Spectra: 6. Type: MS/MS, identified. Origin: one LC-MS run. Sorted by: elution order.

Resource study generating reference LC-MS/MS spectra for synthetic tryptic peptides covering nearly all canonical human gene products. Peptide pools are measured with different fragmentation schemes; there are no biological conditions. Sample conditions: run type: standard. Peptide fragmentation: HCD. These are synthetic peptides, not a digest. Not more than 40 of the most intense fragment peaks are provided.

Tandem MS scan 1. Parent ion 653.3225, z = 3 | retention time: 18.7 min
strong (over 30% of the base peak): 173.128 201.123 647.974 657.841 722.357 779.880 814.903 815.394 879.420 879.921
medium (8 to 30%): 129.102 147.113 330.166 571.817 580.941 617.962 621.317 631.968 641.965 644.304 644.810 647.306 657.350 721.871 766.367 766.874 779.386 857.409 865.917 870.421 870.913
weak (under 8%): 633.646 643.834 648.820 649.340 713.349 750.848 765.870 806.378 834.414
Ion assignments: y1-H2O = 129.102, y1 = 147.113, a2 = 173.128, b2 = 201.123, b3 = 330.166, y9(2+) = 571.817, y11(2+) = 657.350, y12-NH3(2+) = 713.349, y12(2+) = 721.871, y13(2+) = 779.386, y13(2+) M+1 = 779.880, y14-NH3(2+) = 806.378, y14(2+) = 814.903, y15-H2O(2+) = 870.421, y15-NH3(2+) = 870.913, y15(2+) = 879.420, y15(2+) M+1 = 879.921
Match: SLEADEGNANIQRPC[Carbamidomethyl]RK 0.90
Molecular formula: C78H132N28O29S
Monoisotopic mass: 1956.9436 Da
Observed mass: 1956.946 Da

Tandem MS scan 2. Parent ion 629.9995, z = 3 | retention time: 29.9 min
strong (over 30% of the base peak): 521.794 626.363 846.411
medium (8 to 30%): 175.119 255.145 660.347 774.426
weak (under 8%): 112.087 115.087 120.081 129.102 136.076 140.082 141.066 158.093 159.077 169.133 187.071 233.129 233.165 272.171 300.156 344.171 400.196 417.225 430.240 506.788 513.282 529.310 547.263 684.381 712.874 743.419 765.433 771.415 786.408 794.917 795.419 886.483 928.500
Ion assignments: imm R-NH3 = 112.087, imm F = 120.081, imm Y = 136.076, y1-NH3 = 158.093, a2 = 159.077, y1 = 175.119, b2 = 187.071, y2-NH3 = 255.145, y2 = 272.171, b3 = 300.156, int. GRAD = 400.196, int. PYR = 417.225, y4 = 430.240, y9-NH3(2+) = 513.282, y9(2+) = 521.794, y5 = 529.310, y6 = 626.363, b6 = 660.347, int. PYRPVA = 684.381, y13-NH3(2+) = 712.874, y7-NH3 = 765.433, y14-NH3(2+) = 786.408, y14(2+) = 794.917, y14(2+) M+1 = 795.419, b8 = 846.411, y8-NH3 = 928.500
Match: GELFGRADPYRPVASPR 0.99
Molecular formula: C84H130N26O24
Monoisotopic mass: 1886.9751 Da
Observed mass: 1886.977 Da

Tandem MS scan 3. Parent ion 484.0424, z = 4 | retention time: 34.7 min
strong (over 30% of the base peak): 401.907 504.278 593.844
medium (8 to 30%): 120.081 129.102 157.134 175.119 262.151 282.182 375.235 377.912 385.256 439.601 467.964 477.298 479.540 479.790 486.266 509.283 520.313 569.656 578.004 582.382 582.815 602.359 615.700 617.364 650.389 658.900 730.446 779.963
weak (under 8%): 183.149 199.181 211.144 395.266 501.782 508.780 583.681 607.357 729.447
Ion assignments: a2 = 157.134, y1 = 175.119, y2 = 262.151, y3 = 375.235, b11(3+) = 401.907, b12(3+) = 439.601, b13(3+) = 477.298, precursor-H2O(4+) = 479.540, precursor-NH3(4+) = 479.790, y4-H2O = 486.266, y4 = 504.278, b14(3+) = 520.313, y15(3+) = 583.681, b11-NH3(2+) = 593.844, b11(2+) = 602.359, y5 = 617.364, b12-NH3(2+) = 650.389, b12(2+) = 658.900, y6 = 730.446, b14(2+) = 779.963
Match: ALARPRPRLGDLIEISR 0.90
Molecular formula: C84H149N29O23
Monoisotopic mass: 1932.1381 Da
Observed mass: 1932.140 Da

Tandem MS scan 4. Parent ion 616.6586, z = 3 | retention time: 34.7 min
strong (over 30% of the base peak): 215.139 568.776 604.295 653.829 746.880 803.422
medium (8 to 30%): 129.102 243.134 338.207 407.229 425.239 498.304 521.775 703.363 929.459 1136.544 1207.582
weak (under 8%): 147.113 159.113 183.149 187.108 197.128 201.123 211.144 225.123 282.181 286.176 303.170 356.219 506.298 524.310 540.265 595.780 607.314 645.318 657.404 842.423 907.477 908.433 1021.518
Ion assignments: y1-H2O = 129.102, y1 = 147.113, int. SV-CO = 159.113, int. SV = 187.108, int. LS = 201.123, a2 = 215.139, b2-H2O = 225.123, b2 = 243.134, int. SVV = 286.176, b3-H2O = 338.207, b3 = 356.219, b4-H2O = 425.239, b5-H2O = 524.310, y9(2+) = 540.265, y10(2+) = 568.776, y11-NH3(2+) = 595.780, y11(2+) = 604.295, y12-NH3(2+) = 645.318, y12(2+) = 653.829, y13(2+) = 703.363, y14(2+) = 746.880, y15(2+) = 803.422, b16-H2O(2+) = 842.423, y7 = 907.477, y10 = 1136.544, y11 = 1207.582
Match: ELLSVVAGGDNYRVNNK 0.99
Molecular formula: C79H130N24O27
Monoisotopic mass: 1846.9537 Da
Observed mass: 1846.954 Da

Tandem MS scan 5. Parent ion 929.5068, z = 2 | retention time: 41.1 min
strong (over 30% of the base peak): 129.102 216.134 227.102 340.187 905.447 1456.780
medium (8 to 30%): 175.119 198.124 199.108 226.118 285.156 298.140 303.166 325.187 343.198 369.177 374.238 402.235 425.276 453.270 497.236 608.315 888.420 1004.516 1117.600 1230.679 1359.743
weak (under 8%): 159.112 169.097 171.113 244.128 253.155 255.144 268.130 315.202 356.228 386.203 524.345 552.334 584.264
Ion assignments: int. PA = 169.097, y1 = 175.119, b2-H2O = 198.124, b2-NH3 = 199.108, b2 = 216.134, int. PE = 227.102, b3-H2O = 285.156, int. PAE = 298.140, b3 = 303.166, int. KSV = 315.202, int. PEL = 340.187, int. PAEA = 369.177, a4 = 374.238, b4 = 402.235, int. PELL = 453.270, int. PAEAQ = 497.236, int. PAEAQS = 584.264, y5 = 608.315, y8-NH3 = 888.420, y8 = 905.447, y9 = 1004.516, y10 = 1117.600, y11 = 1230.679, y13 = 1456.780
Match: SKSVPELLVPAEAQSFR 0.99
Molecular formula: C83H136N22O26
Monoisotopic mass: 1856.9996 Da
Observed mass: 1856.999 Da

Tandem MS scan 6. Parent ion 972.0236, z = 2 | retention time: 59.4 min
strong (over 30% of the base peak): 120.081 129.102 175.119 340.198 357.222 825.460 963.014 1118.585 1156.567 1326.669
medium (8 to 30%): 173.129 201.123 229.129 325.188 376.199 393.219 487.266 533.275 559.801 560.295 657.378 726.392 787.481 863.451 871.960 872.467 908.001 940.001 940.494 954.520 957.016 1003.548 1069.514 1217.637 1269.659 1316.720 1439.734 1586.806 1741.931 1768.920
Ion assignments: imm F = 120.081, a2 = 173.129, y1 = 175.119, b2 = 201.123, y2-NH3 = 229.129, b3-NH3 = 340.198, b3 = 357.222, y3-NH3 = 376.199, y3 = 393.219, b4-NH3 = 487.266, b10(2+) = 559.801, b6-NH3 = 657.378, y6 = 726.392, b7 = 787.481, y7 = 825.460, y15-NH3(2+) = 863.451, y15(2+) = 871.960, y15(2+) M+1 = 872.467, y8 = 940.494, precursor-H2O(2+) = 963.014, b9 = 1003.548, y9 = 1069.514, b10 = 1118.585, y10 = 1156.567, b11 = 1217.637, y11 = 1269.659, b12 = 1316.720, y12 = 1326.669, y13 = 1439.734, y14 = 1586.806, b16 = 1768.920
Match: SLRFIGLSEDVVSFFAR 0.99
Molecular formula: C90H139N23O25
Monoisotopic mass: 1942.0312 Da
Observed mass: 1942.033 Da